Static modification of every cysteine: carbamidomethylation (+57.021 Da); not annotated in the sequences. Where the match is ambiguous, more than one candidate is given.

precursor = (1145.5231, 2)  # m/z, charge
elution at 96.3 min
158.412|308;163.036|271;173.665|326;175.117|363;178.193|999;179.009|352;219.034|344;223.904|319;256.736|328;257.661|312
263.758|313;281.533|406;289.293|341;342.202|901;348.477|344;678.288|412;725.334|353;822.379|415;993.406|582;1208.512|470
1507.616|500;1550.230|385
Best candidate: IIDVVQDHYVDWEQDMER [high, 90%]
Error: -2.4 ppm
Explained intensity: 30%
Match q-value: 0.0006
Source protein: LEM domain-containing protein 2 (LEMD2, Q8NC56)
Position in protein: 418-435
Protein's organism: Homo sapiens
Measured neutral mass: 2289.032 Da
Explained peaks:
  175.117 y1 +R
  678.288 y5
  993.406 y7 +WE
  1507.616 y11
  342.202 b3 +IID

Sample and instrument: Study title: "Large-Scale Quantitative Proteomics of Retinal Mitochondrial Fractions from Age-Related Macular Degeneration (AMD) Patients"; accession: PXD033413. The analysed material came from Homo sapiens. Sample details: material: retinal pigment epithelium, organelle-enriched fraction; clinical group: no AMD (Minnesota Grading System stage 1). The digestion used trypsin. Data acquired on Orbitrap Fusion Lumos.